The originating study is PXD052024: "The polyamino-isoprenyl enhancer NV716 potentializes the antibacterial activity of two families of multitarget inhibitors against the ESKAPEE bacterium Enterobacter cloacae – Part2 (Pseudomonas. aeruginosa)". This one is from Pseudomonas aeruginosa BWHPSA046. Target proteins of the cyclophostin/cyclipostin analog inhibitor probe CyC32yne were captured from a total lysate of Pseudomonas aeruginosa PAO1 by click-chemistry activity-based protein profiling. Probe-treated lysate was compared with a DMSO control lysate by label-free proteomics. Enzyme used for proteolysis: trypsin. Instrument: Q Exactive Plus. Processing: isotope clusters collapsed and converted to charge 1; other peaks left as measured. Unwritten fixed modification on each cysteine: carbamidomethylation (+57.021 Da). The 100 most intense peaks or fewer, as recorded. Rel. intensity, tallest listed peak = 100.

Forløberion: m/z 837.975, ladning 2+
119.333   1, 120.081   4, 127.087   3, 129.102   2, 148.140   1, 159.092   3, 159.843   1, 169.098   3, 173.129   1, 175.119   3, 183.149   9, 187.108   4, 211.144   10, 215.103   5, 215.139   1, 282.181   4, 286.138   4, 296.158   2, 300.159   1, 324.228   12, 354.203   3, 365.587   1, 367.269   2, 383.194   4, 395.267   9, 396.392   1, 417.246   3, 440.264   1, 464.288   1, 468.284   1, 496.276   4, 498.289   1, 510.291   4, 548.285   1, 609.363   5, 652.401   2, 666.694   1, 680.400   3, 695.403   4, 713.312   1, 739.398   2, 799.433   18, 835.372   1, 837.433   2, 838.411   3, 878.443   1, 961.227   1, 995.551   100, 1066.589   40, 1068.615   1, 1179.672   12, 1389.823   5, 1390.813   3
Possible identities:
  DVAPLLAPVPGIDLER | firm
PTMs: none; Formula: C76H127N19O23; Calculated monoisotopic mass: 1673.9352 Da; Share of listed intensity explained: 84%; Backbone bonds with an ion: 9 of 15; Precursor neutral mass: 1673.935 Da
Annotated peaks: 995.55 (y9), 1066.59 (y10), 799.43 (y7), 324.23 (internal PLL), 1179.67 (y11), 211.14 (internal PL), 395.27 (internal APLL), 183.15 (internal PL-CO), 215.10 (b2), 1389.82 (y13), 609.36 (b6), 282.18 (internal APL), 496.28 (b5), 286.14 (b3), 695.40 (y13^2), 383.19 (b4), 187.11 (a2), 680.40 (b7), 417.25 (y3), 169.10 (internal AP), 175.12 (y1), 652.40 (a7), 464.29 (internal PVPGI), 498.29 (y9^2), 468.28 (a5)